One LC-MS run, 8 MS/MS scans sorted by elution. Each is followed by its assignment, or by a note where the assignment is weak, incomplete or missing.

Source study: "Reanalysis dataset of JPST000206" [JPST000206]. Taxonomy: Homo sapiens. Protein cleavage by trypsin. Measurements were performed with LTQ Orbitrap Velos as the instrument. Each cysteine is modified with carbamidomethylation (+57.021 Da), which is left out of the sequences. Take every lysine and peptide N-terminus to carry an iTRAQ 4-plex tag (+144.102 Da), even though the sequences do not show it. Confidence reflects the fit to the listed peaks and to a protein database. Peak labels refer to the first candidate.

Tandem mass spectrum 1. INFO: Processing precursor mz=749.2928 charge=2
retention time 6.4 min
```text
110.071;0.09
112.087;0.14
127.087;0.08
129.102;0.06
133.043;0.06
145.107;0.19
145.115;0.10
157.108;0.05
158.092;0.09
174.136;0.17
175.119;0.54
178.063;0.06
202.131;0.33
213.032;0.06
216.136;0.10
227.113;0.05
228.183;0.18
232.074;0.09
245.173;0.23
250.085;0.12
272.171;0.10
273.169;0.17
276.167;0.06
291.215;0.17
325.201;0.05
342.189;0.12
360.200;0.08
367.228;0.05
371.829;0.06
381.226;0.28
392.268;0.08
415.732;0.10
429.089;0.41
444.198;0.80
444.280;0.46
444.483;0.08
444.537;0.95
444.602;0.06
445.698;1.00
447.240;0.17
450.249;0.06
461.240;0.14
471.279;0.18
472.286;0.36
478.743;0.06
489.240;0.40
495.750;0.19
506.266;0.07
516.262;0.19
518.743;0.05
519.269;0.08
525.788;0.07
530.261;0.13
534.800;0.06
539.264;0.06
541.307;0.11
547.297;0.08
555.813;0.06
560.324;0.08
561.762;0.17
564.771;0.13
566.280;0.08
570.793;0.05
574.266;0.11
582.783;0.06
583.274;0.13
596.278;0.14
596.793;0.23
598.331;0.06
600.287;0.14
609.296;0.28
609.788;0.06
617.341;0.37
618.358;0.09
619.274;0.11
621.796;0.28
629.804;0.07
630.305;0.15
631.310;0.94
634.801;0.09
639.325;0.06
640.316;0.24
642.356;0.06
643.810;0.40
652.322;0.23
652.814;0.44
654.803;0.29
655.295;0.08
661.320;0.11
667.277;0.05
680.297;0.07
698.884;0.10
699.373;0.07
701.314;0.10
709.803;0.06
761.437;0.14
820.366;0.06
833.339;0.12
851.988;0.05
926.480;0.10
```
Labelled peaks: 250.085 is y2 +CA | 202.131 is b1 +G | 273.169 is b2 +A | 360.200 is b3 +S | 489.240 is b4 +E | 761.437 is b5 +K | 381.226 is b5 2+ | 461.240 is b6 2+ +C | 232.074 is y2-H2O | 342.189 is b3-H2O | 495.750 is b7-H3PO4 2+ | 174.136 is a1 | 245.173 is a2 | 133.043 is immonium C(cam)
Candidate: GASEKCS(ph)CCA
How sure: fairly confident
Modified residues: phosphorylation on S7; Monoisotopic mass: 1496.5703 Da; Measured neutral mass: 1496.571 Da

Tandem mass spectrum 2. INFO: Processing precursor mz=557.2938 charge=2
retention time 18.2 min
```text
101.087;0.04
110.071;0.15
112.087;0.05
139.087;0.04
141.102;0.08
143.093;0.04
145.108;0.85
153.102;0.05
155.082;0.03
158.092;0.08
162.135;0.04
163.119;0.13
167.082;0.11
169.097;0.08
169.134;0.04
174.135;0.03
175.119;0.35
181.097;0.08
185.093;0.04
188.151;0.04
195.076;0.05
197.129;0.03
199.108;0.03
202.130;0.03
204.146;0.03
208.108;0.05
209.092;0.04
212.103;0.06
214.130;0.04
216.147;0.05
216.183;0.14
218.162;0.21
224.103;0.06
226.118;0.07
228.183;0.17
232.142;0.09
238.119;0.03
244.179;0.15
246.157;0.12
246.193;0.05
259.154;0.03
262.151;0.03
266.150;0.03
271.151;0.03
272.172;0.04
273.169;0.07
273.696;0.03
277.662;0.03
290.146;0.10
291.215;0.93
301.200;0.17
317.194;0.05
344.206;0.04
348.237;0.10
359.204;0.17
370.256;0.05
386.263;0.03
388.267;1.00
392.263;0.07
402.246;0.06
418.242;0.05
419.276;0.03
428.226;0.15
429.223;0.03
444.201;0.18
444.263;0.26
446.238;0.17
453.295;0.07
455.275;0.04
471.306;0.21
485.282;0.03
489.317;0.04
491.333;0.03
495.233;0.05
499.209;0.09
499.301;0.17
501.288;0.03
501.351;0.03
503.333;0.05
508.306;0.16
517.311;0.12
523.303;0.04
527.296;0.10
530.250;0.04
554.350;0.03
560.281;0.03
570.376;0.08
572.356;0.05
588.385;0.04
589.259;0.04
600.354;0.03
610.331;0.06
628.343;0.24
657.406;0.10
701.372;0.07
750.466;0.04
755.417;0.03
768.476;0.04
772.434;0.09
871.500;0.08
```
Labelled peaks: 291.215 is y1 +K | 388.267 is y2 +P | 246.157 is b1 +T | 317.194 is b2 +A | 446.238 is b3 +E | 370.256 is y2-H2O | 570.376 is y4-H3PO4 | 428.226 is b3-H2O | 628.343 is b5-H3PO4 | 218.162 is a1 | 418.242 is a3 | 508.306 is prec-H3PO4 2+ | 145.108 is whole tag
Candidate: TAELS(ph)PK
How sure: doubtful
Not ruled out: TAET(ph)VPK, doubtful
Measured neutral mass: 1112.573 Da

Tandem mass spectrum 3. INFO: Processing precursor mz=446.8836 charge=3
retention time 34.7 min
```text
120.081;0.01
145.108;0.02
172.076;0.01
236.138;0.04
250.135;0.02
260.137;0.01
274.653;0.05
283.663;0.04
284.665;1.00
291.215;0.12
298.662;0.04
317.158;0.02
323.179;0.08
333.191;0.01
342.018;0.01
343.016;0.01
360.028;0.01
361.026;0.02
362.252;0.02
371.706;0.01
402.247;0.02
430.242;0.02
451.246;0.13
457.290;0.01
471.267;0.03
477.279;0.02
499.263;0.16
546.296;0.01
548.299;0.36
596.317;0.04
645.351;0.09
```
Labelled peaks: no assignments
Candidate: none found
Measured neutral mass: 1337.629 Da

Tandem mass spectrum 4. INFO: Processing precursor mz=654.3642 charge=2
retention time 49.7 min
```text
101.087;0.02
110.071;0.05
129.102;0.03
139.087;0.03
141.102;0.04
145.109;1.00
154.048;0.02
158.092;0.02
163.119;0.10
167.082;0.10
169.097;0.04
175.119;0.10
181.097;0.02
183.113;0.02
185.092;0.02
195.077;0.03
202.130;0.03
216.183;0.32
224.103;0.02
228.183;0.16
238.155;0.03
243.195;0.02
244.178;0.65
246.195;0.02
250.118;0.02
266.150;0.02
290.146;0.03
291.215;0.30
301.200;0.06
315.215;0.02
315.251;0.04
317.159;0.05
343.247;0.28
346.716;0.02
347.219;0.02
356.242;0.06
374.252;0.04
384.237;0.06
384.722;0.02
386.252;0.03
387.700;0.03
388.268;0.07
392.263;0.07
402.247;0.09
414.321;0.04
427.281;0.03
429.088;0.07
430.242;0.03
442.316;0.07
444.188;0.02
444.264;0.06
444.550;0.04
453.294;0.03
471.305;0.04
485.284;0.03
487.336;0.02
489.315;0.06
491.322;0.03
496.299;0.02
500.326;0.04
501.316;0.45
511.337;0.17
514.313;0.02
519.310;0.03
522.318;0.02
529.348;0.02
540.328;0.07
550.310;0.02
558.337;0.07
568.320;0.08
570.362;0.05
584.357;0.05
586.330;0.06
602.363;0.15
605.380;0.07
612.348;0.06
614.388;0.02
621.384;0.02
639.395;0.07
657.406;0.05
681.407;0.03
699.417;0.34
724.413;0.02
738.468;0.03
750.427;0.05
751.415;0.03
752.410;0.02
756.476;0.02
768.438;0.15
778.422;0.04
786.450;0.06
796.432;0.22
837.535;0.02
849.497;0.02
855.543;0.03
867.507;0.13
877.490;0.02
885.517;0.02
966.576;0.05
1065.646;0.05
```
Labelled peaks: no assignments
Candidate: unknown
Measured neutral mass: 1306.714 Da

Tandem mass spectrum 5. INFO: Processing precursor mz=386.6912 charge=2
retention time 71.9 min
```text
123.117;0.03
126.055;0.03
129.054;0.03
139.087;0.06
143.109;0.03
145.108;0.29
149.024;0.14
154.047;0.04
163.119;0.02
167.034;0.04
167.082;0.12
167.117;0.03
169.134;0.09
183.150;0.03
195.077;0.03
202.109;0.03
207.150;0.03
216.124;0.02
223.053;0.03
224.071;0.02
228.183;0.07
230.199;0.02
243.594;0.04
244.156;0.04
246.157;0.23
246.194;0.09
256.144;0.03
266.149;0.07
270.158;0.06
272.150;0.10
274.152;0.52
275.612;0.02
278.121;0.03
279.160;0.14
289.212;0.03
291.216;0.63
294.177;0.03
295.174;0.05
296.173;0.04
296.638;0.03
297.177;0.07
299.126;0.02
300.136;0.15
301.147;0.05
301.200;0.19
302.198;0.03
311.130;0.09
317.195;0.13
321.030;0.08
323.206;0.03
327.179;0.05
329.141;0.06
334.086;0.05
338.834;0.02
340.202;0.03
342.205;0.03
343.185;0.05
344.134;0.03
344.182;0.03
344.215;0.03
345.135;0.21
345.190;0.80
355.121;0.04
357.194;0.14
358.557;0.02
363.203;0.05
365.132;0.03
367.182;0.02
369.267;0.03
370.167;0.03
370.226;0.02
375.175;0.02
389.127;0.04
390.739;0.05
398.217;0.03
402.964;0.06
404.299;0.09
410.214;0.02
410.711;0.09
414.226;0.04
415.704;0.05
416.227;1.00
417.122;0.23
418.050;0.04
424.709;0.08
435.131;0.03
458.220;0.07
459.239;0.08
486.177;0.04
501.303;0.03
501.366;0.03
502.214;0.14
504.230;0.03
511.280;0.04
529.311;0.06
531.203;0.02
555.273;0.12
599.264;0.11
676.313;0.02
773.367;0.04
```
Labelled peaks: no assignments
Candidate: unassigned
Measured neutral mass: 771.368 Da

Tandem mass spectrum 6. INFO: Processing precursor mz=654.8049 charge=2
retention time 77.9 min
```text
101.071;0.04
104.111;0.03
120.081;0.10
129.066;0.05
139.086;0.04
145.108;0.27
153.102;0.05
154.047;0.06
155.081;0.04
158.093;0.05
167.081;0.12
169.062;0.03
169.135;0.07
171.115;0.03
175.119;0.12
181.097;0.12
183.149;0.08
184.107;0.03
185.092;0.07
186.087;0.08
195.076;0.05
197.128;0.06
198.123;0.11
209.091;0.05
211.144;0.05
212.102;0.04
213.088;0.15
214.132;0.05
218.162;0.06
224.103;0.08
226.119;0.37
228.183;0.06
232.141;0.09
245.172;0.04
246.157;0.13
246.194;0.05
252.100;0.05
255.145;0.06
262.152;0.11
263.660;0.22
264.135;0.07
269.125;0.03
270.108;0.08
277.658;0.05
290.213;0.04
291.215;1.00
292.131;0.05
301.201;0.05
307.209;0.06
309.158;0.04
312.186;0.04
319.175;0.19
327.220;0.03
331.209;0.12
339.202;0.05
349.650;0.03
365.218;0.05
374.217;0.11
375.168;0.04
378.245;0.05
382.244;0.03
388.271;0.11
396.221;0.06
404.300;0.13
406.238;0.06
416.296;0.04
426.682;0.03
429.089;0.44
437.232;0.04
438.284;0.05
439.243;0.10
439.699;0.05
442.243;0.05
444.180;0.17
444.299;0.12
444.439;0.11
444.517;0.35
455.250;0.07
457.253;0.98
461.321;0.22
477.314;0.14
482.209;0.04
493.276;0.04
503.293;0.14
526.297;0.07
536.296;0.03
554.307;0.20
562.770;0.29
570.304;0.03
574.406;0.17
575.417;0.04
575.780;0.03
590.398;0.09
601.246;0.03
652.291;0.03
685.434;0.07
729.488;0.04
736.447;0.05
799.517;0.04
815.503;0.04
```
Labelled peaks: no assignments
Candidate: unknown
Measured neutral mass: 1307.595 Da

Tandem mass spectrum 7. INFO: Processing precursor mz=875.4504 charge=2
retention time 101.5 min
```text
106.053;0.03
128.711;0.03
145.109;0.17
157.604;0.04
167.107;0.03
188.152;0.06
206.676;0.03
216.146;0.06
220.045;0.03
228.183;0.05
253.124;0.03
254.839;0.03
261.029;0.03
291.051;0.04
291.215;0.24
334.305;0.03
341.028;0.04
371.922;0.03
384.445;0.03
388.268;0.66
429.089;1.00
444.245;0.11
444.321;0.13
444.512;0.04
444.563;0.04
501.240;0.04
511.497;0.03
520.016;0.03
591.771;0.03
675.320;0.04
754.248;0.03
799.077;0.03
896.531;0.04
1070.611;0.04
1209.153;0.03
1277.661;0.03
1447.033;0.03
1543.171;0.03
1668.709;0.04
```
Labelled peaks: 291.215 is y1 +K | 388.268 is y2 +P | 216.146 is b1 +A | 501.240 is b4-H3PO4 | 188.152 is a1 | 145.109 is whole tag
Candidate: ASS(ph)ESSYLSILPK
How sure: doubtful
Not ruled out: ASSES(ph)SYLSILPK, doubtful; AS(ph)SESSYLSILPK, doubtful; ASSESS(ph)YLSILPK, doubtful
Measured neutral mass: 1748.886 Da

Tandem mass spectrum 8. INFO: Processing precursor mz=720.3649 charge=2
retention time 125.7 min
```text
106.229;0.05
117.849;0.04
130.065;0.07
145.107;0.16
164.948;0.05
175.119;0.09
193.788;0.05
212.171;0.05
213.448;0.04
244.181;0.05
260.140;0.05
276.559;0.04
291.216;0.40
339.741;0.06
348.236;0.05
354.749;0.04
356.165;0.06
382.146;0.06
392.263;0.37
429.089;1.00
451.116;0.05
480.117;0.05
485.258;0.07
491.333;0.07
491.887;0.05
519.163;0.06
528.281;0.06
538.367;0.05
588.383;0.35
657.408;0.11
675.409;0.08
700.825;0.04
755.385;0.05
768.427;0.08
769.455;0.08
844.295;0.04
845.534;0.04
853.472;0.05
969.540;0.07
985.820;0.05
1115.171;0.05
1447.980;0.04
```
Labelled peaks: no assignments
Candidate: unidentified
Measured neutral mass: 1438.715 Da